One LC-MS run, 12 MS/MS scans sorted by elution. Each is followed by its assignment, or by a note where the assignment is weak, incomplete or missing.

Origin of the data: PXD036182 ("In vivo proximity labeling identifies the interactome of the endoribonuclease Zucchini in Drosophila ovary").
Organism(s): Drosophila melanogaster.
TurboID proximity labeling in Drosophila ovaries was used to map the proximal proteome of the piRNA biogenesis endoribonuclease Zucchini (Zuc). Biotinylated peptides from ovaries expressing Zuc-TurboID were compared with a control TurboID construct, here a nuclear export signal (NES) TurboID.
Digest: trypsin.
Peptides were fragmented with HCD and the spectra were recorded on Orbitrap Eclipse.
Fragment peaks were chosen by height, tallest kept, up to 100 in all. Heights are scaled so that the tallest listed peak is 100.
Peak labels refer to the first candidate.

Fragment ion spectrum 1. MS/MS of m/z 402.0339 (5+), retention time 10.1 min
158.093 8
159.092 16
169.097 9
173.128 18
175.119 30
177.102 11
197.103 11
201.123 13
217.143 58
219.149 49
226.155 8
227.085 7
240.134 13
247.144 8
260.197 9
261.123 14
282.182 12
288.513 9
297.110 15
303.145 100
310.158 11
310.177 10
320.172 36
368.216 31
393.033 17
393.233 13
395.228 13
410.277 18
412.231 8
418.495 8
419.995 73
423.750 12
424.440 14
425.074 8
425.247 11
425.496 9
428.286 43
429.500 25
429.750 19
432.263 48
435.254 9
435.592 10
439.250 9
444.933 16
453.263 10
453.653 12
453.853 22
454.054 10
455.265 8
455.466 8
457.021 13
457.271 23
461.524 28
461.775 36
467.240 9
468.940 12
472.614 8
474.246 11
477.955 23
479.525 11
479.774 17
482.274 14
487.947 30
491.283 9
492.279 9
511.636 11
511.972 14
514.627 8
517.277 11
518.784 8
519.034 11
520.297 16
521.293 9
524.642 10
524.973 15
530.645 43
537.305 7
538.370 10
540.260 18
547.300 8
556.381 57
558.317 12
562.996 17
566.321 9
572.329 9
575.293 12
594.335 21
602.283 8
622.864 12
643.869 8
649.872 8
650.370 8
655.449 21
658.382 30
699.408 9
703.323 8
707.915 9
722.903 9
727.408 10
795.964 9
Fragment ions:
288.513: y6(3+)
303.145: b2-17
320.172: b2
412.231: int. RPGT
423.750: y6-17(2+)
432.263: y6(2+)
444.933: y10(3+)
474.246: b4
477.955: y11(3+)
511.636: y12(3+)
511.972: y12(3+) isotope
530.645: y13(3+)
547.300: a5
562.996: y14(3+)
566.321: y8-17(2+)
575.293: b5
594.335: y4
622.864: y9-17(2+)
658.382: y10-17(2+)
707.915: y11-17(2+)
Proposed peptide: YRPGTVALREIRRYQK, 70%

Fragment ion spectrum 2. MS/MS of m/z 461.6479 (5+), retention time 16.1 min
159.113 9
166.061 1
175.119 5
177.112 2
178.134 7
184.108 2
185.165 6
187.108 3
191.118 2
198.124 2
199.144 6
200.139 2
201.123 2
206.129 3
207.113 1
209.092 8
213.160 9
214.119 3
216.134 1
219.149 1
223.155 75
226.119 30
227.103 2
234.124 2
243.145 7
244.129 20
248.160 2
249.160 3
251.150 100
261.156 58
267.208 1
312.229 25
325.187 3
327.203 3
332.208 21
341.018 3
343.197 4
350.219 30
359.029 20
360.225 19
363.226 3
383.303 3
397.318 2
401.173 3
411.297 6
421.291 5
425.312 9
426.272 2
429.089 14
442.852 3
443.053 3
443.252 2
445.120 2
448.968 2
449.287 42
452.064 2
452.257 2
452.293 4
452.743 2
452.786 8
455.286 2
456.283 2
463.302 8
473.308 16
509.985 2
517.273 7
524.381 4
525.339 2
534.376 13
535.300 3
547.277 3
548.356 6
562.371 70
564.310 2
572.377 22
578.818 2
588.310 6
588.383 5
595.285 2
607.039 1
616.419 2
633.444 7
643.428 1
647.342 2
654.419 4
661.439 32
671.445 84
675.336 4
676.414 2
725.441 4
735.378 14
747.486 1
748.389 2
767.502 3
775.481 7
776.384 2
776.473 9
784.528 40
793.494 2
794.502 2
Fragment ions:
175.119: y1
249.160: a2
363.226: y6(2+)
455.286: y8(2+)
535.300: y9(2+)
578.818: y10(2+)
588.383: y5
725.441: y6
Proposed peptide: LYAKLHYC(cam)VSC(cam)AIHSKVVR, 90%
Mods: carbamidomethylation on C8 and carbamidomethylation on C11; Molecular formula: C103H166N30O26S2; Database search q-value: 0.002; From protein: Small ribosomal subunit protein eS26 (RpS26, P13008); Taxon: Drosophila melanogaster; Stretches of unproven order: L1-V9, A12-I13, S15-V18

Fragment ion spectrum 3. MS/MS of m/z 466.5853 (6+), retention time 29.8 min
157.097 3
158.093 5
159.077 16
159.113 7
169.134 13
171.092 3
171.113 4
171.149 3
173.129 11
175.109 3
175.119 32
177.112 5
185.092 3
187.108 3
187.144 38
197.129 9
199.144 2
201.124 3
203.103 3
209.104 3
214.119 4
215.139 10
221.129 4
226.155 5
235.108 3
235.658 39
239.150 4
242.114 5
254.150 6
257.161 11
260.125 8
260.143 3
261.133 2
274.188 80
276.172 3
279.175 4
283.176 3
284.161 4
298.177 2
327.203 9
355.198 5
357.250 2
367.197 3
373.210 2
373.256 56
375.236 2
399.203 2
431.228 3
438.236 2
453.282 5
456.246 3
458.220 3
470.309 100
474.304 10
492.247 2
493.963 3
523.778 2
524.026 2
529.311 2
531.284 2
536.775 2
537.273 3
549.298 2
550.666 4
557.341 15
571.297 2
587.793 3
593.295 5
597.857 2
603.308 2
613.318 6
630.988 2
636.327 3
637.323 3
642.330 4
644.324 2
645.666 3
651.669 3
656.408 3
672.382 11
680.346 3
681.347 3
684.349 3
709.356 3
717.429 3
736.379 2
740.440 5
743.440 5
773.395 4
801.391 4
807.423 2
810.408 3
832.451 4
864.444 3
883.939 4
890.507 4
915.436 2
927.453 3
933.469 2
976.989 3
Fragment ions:
157.097: int. SP-28
158.093: y1-17
159.077: b2
159.113: int. SV-28
169.134: int. PV-28
171.149: int. VV-28
175.109: int. TT-28
175.119: y1
185.092: int. SP
187.108: int. SV
187.144: int. TI-28
197.129: int. PV
199.144: int. VV
203.103: int. TT
209.104: int. AH
215.139: int. TI
235.108: int. FS
235.658: y4(2+)
242.114: b3-18
257.161: y2-17
260.125: b3
260.143: int. MK
274.188: y2
276.172: int. FK
279.175: y5(2+)
284.161: int. VSP
355.198: b4-18
373.210: b4
373.256: y3
453.282: y4-17
456.246: b5-18
470.309: y4
492.247: int. TFKD
557.341: y5
644.324: b12(2+)
656.408: y6
743.440: y7
832.451: b8-18
890.507: y8
Proposed peptide: TGTITTFKDAHNMKVMKFSVSPVVR, 99%
Mods: none; Molecular formula: C124H204N34O35S2; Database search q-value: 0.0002; From protein: Eukaryotic translation elongation factor 2 (eEF2, P13060); Taxon: Drosophila melanogaster; Stretches of unproven order: T1-G2, T5-N12, M13-K17

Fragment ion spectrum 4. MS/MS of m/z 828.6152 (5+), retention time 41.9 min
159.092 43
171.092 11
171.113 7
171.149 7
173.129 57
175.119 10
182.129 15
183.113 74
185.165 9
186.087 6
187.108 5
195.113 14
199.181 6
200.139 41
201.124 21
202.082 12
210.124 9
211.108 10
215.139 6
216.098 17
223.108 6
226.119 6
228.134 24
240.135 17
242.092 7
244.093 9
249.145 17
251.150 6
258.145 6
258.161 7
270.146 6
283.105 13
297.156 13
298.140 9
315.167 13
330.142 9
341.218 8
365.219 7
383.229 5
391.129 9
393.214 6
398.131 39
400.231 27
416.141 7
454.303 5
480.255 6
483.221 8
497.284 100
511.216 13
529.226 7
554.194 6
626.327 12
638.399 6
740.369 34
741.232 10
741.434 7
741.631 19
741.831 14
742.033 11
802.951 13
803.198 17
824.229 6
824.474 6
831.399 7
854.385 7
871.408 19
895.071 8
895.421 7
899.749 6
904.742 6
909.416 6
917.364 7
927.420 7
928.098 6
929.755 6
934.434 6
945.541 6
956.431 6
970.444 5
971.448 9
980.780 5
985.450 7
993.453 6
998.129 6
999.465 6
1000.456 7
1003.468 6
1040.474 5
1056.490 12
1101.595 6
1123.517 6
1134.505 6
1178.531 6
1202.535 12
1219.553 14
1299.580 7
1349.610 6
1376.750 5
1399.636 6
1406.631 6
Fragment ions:
175.119: y1
226.119: int. PGA
244.093: int. EGG
249.145: y5(2+)
283.105: b3-18
391.129: int. NEM(ox)
398.131: b4-18
400.231: y4
416.141: b4
480.255: y5-17
497.284: y5
511.216: b5-18
529.226: b5
554.194: int. YNEM(ox)
626.327: y6
740.369: y7
854.385: y8-17
871.408: y8
917.364: b8-18
999.465: y9
1056.490: y10
1202.535: y11-17
1219.553: y11
Proposed peptide: EGNDLYNEM(ox)IEGGVISLKDKTSKVALVYGQMNEPPGAR, 90%
Mods: oxidation on M9; Molecular formula: C178H288N48O61S2; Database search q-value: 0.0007; Stretches of unproven order: E1-D4, Y6-V27, P35-A37

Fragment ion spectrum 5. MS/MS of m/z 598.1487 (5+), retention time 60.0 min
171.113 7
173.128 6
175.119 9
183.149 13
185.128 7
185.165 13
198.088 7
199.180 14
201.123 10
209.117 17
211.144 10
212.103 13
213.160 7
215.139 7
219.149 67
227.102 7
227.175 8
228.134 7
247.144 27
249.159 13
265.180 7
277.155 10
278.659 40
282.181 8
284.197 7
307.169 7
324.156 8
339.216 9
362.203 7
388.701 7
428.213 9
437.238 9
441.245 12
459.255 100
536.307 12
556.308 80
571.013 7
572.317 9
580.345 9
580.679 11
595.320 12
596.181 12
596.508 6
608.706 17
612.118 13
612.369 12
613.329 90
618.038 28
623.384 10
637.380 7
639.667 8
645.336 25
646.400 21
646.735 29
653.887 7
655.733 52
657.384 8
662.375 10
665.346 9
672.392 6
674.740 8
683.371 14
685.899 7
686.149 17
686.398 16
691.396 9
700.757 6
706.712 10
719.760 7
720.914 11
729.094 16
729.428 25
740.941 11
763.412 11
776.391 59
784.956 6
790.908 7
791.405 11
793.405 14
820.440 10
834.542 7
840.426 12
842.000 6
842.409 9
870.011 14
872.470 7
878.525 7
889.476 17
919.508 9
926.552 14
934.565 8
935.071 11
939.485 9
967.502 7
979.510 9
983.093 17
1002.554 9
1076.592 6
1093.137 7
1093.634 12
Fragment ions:
219.149: a2
247.144: b2
278.659: y6(2+)
284.197: int. LGI
307.169: y7(2+)
324.156: int. PPE
362.203: y4
388.701: y8(2+)
428.213: int. EQLG
437.238: int. PPEL
441.245: b4
459.255: y5
536.307: int. PPELV
556.308: y6
595.320: y7-18
612.369: y18(3+)
613.329: y7
665.346: int. PPELVE
683.371: b6
776.391: y8
889.476: y9
1002.554: y10
Proposed peptide: VFPPELVEQLGIKHVKGILLYGPPGTGK, 90%
Mods: none; Molecular formula: C142H228N34O36; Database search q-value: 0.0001; From protein: Vesicle-fusing ATPase 2 (Nsf2, P54351); Taxon: Drosophila melanogaster; Stretches of unproven order: V1-F2, E5-L6, V7-L10, G11-I18, G25-K28

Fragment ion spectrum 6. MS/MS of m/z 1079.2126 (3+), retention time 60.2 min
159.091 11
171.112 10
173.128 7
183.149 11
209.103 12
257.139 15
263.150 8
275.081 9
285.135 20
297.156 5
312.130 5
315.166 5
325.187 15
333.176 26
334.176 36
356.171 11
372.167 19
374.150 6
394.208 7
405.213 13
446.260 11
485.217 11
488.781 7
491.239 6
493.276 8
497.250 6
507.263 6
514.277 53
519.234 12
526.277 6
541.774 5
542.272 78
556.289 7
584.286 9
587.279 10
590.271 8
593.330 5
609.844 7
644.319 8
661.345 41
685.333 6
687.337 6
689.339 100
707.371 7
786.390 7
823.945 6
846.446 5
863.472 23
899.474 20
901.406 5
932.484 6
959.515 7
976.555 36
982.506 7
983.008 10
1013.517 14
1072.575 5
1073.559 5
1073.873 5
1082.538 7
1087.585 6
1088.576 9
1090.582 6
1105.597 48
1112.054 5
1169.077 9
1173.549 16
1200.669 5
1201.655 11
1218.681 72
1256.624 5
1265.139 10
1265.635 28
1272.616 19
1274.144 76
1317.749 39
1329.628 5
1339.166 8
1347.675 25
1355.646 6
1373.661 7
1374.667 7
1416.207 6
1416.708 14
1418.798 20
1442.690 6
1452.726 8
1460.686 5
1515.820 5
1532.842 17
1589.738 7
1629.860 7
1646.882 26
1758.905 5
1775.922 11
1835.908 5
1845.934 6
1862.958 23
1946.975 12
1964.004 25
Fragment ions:
171.112: b2
209.103: int. AH
257.139: int. HF-28
275.081: int. NC(cam)
285.135: int. HF
315.166: y3-18
325.187: int. PIN
333.176: y3
334.176: b3
356.171: int. AHF
372.167: int. YAH
374.150: int. NC(cam)V
405.213: b4
446.260: y4
485.217: int. PINC(cam)
488.781: y8(2+)
507.263: b9(2+)
514.277: a5
519.234: int. YAHF
542.272: b5
584.286: int. PINC(cam)V
587.279: b10(2+)
593.330: y5
609.844: y10(2+)
661.345: a6
685.333: int. PINC(cam)VT
687.337: b12(2+)
689.339: b6
707.371: y6
786.390: b7
823.945: y14(2+)
846.446: y7-17
863.472: y7
899.474: b8
976.555: y8
982.506: y17(2+)
983.008: y17(2+) isotope
1013.517: b9
1087.585: y9-18
1088.576: y9-17
1105.597: y9
1112.054: y19(2+)
1169.077: y20(2+)
1173.549: b10
1200.669: y10-18
1201.655: y10-17
1218.681: y10
1256.624: b22-17(2+)
1265.139: b22(2+)
1265.635: y22-17(2+)
1272.616: b11
1274.144: y22(2+)
1317.749: y11
1339.166: y23-17(2+)
1347.675: y23(2+)
1355.646: b12-18
1373.661: b12
1374.667: b12 isotope
1416.207: y24(2+)
1416.708: y24(2+) isotope
1418.798: y12
1442.690: b13-18
1460.686: b13
1515.820: y13-17
1532.842: y13
1589.738: b14
1629.860: y14-17
1646.882: y14
1758.905: y15-17
1775.922: y15
1845.934: y16-17
1862.958: y16
1946.975: y17-17
1964.004: y17
Proposed peptide: AVYAHFPINC(cam)VTSENNTVIEIRNFLGEK, 99%
Mods: carbamidomethylation on C10; Molecular formula: C144H223N39O44S; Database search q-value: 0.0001; From protein: Large ribosomal subunit protein uL6 (RpL9, P50882); Taxon: Drosophila melanogaster; Stretches of unproven order: A1-V2, G26-K28

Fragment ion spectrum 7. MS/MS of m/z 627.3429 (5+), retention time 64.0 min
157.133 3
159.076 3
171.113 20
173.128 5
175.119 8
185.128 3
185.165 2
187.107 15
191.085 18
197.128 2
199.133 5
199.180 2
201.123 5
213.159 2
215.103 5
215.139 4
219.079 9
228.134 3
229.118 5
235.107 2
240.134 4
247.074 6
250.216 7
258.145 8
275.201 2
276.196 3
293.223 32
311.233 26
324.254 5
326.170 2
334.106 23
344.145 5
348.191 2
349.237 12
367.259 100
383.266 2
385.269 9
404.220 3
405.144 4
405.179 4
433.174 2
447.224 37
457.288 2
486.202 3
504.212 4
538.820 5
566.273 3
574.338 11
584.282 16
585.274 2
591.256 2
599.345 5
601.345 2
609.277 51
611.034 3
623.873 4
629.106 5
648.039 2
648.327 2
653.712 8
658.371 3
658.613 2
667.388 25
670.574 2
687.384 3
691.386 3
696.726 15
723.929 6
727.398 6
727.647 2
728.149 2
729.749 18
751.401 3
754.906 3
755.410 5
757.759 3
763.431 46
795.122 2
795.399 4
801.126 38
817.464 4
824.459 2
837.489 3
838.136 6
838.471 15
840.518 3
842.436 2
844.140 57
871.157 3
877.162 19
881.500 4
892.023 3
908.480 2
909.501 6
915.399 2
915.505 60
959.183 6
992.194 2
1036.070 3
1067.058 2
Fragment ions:
171.113: b2
175.119: y1
240.134: b3-18
258.145: b3
334.106: int. SMD
344.145: int. DVE
405.144: int. ASMD
433.174: int. SMDV
457.288: y8(2+)
486.202: b5-18
504.212: b5
538.820: y9(2+)
574.338: y10(2+)
585.274: b6-18
623.873: y11(2+)
653.712: y17(3+)
667.388: y12(2+)
696.726: y18(3+)
723.929: y13(2+)
729.749: y19(3+)
763.431: y20(3+)
801.126: y21(3+)
837.489: y15(2+)
844.140: y22(3+)
877.162: y23(3+)
915.505: y24(3+)
959.183: y25(3+)
1036.070: y18-17(2+)
Proposed peptide: VASMDVELTVEERNLLSVAYKNVIGARR, 99%
Mods: none; Molecular formula: C135H230N40O43S; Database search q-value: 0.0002; Stretches of unproven order: V1-A2, E12-R13, N14-L15, K21-R27

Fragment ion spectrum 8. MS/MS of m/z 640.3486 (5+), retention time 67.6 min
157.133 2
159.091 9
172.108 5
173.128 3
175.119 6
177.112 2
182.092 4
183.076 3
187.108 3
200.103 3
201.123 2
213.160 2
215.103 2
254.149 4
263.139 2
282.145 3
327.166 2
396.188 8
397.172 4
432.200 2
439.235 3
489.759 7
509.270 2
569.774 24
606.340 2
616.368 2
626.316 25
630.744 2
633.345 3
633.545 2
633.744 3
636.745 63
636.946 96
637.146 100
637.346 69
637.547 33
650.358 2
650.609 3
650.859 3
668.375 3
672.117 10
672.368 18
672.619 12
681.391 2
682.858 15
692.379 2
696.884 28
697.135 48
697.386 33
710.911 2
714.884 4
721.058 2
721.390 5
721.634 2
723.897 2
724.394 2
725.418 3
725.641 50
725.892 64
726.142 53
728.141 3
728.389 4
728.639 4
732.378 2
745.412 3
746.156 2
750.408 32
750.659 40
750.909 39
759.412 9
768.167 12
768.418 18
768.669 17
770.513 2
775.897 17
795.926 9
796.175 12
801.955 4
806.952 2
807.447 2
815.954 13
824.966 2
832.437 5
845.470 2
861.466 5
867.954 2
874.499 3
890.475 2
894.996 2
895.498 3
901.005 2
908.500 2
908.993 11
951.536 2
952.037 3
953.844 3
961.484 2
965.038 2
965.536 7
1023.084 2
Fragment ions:
159.091: immonium W
172.108: a2
175.119: y1
182.092: b2-18
183.076: b2-17
200.103: b2
282.145: b3-17
396.188: b4-18
397.172: b4-17
439.235: y8(2+)
489.759: y9(2+)
569.774: y10(2+)
626.316: y11(2+)
636.745: prec-18(5+)
636.946: prec-17(5+)
637.146: prec-17(5+) isotope
637.346: prec-17(5+) 2nd isotope
637.547: prec-17(5+) 3rd isotope
668.375: b12(2+)
682.858: y12(2+)
723.897: b13-17(2+)
724.394: b13-17(2+) isotope
732.378: y6-17
759.412: b14-17(2+)
775.897: y13(2+)
815.954: b15-17(2+)
832.437: y14(2+)
867.954: y15(2+)
908.500: b16-18(2+)
908.993: b16-17(2+)
961.484: y9-17
965.038: b17-18(2+)
965.536: b17-17(2+)
Proposed peptide: QAVDVSPLRRVNQAIWLLC(cam)TGAREAAFR, 45%; alternatively QAVDVSPLRRVNQAIWLIC(cam)TGAREAAFR, 45%
The sequence fits with Ile and with Leu.

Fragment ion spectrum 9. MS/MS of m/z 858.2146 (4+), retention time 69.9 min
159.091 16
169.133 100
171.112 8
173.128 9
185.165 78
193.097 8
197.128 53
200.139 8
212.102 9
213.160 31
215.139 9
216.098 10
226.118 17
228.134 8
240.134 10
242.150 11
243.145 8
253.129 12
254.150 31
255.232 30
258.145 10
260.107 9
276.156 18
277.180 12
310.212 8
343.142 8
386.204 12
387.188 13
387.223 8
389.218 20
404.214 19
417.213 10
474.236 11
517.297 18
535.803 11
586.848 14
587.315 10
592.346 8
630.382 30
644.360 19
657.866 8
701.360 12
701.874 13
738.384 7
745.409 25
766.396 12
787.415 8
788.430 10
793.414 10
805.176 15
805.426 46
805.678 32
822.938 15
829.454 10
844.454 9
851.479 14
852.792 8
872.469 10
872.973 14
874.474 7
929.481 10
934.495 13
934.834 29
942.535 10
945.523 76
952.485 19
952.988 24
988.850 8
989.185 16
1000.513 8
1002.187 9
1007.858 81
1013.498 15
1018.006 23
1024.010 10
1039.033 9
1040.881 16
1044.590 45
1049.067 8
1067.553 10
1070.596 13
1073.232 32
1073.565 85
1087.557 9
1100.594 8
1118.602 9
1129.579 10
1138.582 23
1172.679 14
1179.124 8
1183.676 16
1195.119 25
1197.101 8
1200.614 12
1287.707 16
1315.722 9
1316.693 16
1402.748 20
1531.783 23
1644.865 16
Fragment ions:
169.133: int. VP-28
171.112: int. GI
185.165: a2
197.128: int. VP
200.139: int. IN-28
213.160: b2
228.134: int. IN
242.150: int. LQ
243.145: int. NK
254.150: int. PVG
258.145: y2-18
260.107: int. C(cam)V
276.156: y2
310.212: b3
386.204: y3-18
387.188: y3-17
404.214: y3
417.213: int. PVGY
474.236: int. PVGYG
517.297: y4
586.848: y10(2+)
587.315: int. PVGYGI
630.382: y5
644.360: y11(2+)
701.874: y12(2+)
745.409: y6
766.396: y13(2+)
805.176: y28(4+)
805.426: y28(4+) isotope
805.678: y28(4+) 2nd isotope
822.938: y14(2+)
872.469: y15(2+)
872.973: y15(2+) isotope
934.495: y24(3+)
934.834: y24(3+) isotope
945.523: y8
952.485: y16(2+)
952.988: y16(2+) isotope
988.850: y25(3+)
989.185: y25(3+) isotope
1007.858: y26(3+)
1018.006: y17(2+)
1040.881: y27(3+)
1044.590: y9
1073.232: y28(3+)
1073.565: y28(3+) isotope
1129.579: b20(2+)
1138.582: y19(2+)
1172.679: y10
1195.119: y20(2+)
1287.707: y11
1402.748: y12
1531.783: y13
1644.865: y14
Proposed peptide: LVPVGYGINKLQIMC(cam)VIEDDKVSIDLLQEK, 99%
Mods: carbamidomethylation on C15; Molecular formula: C153H257N37O47S2; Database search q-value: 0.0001; From protein: Probable elongation factor 1-beta (eEF1beta, O96827); Taxon: Drosophila melanogaster; Stretches of unproven order: L1-V2, G7-K10, Q12-I13, S23-I24, E29-K30

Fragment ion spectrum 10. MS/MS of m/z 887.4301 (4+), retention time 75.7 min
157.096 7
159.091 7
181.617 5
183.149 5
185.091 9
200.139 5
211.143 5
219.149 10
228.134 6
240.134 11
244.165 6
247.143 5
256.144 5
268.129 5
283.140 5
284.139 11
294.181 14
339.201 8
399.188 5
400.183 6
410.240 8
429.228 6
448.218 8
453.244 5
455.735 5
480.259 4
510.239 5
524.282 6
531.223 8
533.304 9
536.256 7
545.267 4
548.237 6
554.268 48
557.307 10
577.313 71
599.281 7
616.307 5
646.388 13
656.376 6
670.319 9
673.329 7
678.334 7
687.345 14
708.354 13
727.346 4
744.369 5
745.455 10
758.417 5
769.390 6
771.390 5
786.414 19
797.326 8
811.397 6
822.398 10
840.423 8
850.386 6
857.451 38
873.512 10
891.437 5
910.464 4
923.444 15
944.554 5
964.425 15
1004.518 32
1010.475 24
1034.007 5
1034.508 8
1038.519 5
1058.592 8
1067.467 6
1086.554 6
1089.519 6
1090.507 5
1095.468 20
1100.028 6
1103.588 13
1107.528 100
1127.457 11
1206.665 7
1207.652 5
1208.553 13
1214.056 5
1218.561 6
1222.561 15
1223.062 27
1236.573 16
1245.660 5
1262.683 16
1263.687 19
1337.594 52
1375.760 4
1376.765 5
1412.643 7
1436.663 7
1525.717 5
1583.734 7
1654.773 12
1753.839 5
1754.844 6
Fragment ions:
157.096: int. PS-28
159.091: immonium W
183.149: int. PI-28
185.091: int. PS
211.143: int. PI
219.149: int. FV-28
240.134: int. PAA
247.143: int. FV
256.144: int. PW-28
283.140: int. NPA
284.139: int. PW
294.181: y2
339.201: int. PAAV
400.183: int. PSTN
410.240: int. PAAVA
448.218: b4
480.259: y3
531.223: int. PSTNM
545.267: b5
554.268: y9(2+)
557.307: int. PAAVAF
577.313: y4
599.281: b6-17
616.307: b6
670.319: b7-17
678.334: int. PISGWH
687.345: b7
708.354: y5
758.417: a8
769.390: b8-17
786.414: b8
822.398: y6
840.423: b9-17
857.451: b9
910.464: b18-18(2+)
923.444: y7
1004.518: b10
1010.475: y8
1034.007: b20(2+)
1034.508: b20(2+) isotope
1086.554: b11-17
1089.519: y9-18
1090.507: y9-17
1103.588: b11
1107.528: y9
1214.056: y21-17(2+)
1218.561: y10-18
1222.561: y21(2+)
1223.062: y21(2+) isotope
1236.573: y10
1525.717: b29-17(2+)
Proposed peptide: IGYNPAAVAFVPISGWHGDNMLEPSTNMPWFK, 99%
Mods: none; Molecular formula: C165H236N40O44S2; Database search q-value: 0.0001; From protein: Elongation factor 1-alpha 1 (eEF1alpha1, P08736); Taxon: Drosophila melanogaster; Stretches of unproven order: I1-N4, P12-N20, M21-L22, F31-K32

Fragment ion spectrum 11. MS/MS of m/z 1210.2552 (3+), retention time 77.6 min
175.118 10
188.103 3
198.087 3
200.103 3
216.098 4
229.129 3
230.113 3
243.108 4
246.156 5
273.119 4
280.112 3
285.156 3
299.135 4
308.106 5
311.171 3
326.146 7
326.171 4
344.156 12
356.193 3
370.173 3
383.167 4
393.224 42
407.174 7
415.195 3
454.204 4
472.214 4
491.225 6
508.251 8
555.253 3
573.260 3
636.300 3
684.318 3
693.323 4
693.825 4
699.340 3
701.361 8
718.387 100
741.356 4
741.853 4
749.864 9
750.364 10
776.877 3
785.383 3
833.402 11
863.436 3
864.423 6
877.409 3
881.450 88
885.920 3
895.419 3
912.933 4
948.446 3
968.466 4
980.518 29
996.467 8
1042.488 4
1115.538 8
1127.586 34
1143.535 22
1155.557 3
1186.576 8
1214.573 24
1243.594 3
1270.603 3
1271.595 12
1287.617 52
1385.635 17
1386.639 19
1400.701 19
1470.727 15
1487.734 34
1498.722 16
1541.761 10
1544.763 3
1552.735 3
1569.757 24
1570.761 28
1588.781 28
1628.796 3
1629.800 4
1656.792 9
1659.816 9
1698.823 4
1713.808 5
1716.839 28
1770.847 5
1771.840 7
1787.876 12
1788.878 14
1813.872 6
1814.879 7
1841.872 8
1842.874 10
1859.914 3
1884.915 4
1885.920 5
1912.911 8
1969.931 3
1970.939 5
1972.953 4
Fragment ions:
175.118: y1
188.103: a2
198.087: b2-18
200.103: int. GAA
216.098: b2
229.129: y2-17
230.113: int. TQ
243.108: int. AGN
246.156: y2
273.119: int. ASGG
280.112: int. C(cam)F-28
285.156: int. GNL
308.106: int. C(cam)F
311.171: y5(2+)
326.146: b3-18
326.171: int. PLD
344.156: b3
356.193: int. AGNL
393.224: y3
407.174: int. C(cam)FV
491.225: b4
508.251: y4
636.300: b10(2+)
684.318: b11-18(2+)
693.323: b11(2+)
693.825: b11(2+) isotope
701.361: y6-17
718.387: y6
741.356: b12-17(2+)
741.853: b12-17(2+) isotope
749.864: b12(2+)
750.364: b12(2+) isotope
776.877: b13-17(2+)
785.383: b13(2+)
833.402: b6
863.436: y7-18
864.423: y7-17
877.409: b16-17(2+)
881.450: y7
885.920: b16(2+)
912.933: b17-17(2+)
948.446: b18-17(2+)
968.466: a7
980.518: y8
996.467: b7
1115.538: a8
1127.586: y9
1143.535: b8
1186.576: a9
1214.573: b9
1243.594: a10
1271.595: b10
1287.617: y10
1385.635: b11
1386.639: b11 isotope
1400.701: y11
1470.727: a12
1487.734: y12
1498.722: b12
1541.761: a13
1552.735: b13-17
1569.757: b13
1570.761: y13-18
1588.781: y13
1628.796: a14
1629.800: a14 isotope
1656.792: b14
1659.816: y14
1698.823: y15-18
1713.808: b15
1716.839: y15
1770.847: b16
1771.840: b16 isotope
1787.876: y16
1788.878: y16 isotope
1813.872: a17
1814.879: prec(2+)
1841.872: b17
1842.874: b17 isotope
1884.915: a18
1885.920: a18 isotope
1912.911: b18
1969.931: b19
1970.939: b19 isotope
1972.953: y19
Proposed peptide: NTQFWRYFAGNLASGGAAGATSLC(cam)FVYPLDFAR, 99%
Mods: carbamidomethylation on C24; Molecular formula: C167H238N44O46S; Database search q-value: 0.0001; From protein: ADP,ATP carrier protein (sesB, Q26365); Taxon: Drosophila melanogaster; Stretches of unproven order: N1-T2, W5-R6

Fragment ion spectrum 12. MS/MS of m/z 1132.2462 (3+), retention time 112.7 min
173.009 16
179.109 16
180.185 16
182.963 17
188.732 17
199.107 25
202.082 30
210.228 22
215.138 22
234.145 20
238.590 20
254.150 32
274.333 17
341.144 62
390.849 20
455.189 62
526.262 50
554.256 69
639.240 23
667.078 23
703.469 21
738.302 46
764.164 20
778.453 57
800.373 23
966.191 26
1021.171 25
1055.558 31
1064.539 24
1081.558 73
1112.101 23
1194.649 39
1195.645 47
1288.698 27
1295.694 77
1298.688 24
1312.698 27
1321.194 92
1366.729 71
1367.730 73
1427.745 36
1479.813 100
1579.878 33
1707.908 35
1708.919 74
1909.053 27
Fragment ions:
202.082: b2
234.145: y2
341.144: int. NPE
455.189: int. NPEN
554.256: int. PENNV
639.240: b6-17
738.302: b7-17
778.453: y7
1064.539: y10-17
1081.558: y10
1194.649: y11
1195.645: y11 isotope
1295.694: y12
1366.729: y13
1367.730: y13 isotope
1479.813: y14
1707.908: y16
Proposed peptide: SNPENNVGLM(ox)TLSNTVEVLATLTSDAGRIFSK, 90%
Mods: oxidation on M10; Molecular formula: C144H240N40O52S; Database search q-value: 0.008; From protein: 26S proteasome non-ATPase regulatory subunit 4 (Rpn10, P55035); Taxon: Drosophila melanogaster; Stretches of unproven order: S1-N2, P3-V16, E17-V18, T23-D25, A26-F30, S31-K32